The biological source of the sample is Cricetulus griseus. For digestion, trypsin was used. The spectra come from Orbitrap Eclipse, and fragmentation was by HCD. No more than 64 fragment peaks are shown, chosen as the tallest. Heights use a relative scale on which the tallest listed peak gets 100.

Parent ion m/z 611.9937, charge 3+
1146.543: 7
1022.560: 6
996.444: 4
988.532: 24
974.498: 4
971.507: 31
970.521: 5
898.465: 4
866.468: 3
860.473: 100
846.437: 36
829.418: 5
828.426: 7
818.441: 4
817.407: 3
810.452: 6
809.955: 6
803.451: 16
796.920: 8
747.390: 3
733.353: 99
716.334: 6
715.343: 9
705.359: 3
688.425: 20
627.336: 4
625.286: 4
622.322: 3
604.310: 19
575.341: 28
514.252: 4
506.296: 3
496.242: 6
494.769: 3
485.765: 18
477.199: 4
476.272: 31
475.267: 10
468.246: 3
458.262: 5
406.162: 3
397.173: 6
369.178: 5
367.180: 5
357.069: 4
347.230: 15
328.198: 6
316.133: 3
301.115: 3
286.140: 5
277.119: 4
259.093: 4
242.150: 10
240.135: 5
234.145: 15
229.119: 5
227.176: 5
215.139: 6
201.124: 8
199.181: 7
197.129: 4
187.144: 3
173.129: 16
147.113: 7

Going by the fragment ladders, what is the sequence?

The precursor has m/z 611.9937 and charge 3+, which gives a neutral mass of 1832.959 Da.

The y series is read from the C-terminus and starts from water plus a proton (19.018):
y1 147.113: +128.095 = K
y2 234.145: +87.032 = S
y3 347.230: +113.085 = L/I
y4 476.272: +129.042 = E
y5 575.341: +99.069 = V
y6 688.425: +113.084 = L/I
y7 803.451: +115.026 = D
y8 860.473: +57.022 = G
y9 988.532: +128.059 = Q
Whole peptide (MH+) minus the last y ion: 845.43 = an open gap

We read the b series from the N-terminus, starting from a proton (1.007):
b(n) 328.198: +327.191 = an open gap
b(n) 475.267: +147.069 = F
b(n) 604.310: +129.043 = E
b(n) 733.353: +129.043 = E
b(n) 846.437: +113.084 = L/I
b(n) 974.498: +128.061 = Q
b(n) 1146.543: +172.045 = maybe D + G; order not shown

These singly charged ions give only part of the sequence: [327.191]FEELQGDLVELSK. I and L are not distinguished.

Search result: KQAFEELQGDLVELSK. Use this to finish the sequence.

327.191 Da is KQA, whose residues add up to 327.191.
Total: 1832.952 Da calculated, 1832.959 Da from the precursor.

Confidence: confident
Peak annotations:
mz,ion
860.473,y8
733.353,b6
846.437,b7
971.507,y9-NH3
476.272,y4
575.341,y5
988.532,y9
688.425,y6
604.310,b5
485.765,y9-H2O++
803.451,y7
173.129,internal LS-CO
347.230,y3
234.145,y2
242.150,internal LQ
475.267,b4
715.343,b6-H2O
201.124,internal LS
828.426,b7-H2O
147.113,y1
1146.543,b10
328.198,b3
229.119,internal DL
367.180,b6++
458.262,y4-H2O
286.140,internal GDL
970.521,y9-H2O
240.135,b2-NH3
829.418,b7-NH3
477.199,internal AFEE
974.498,b8
259.093,internal EE
818.441,a7
277.119,internal FE
705.359,a6
494.769,y9++
406.162,internal FEE
301.115,internal QGD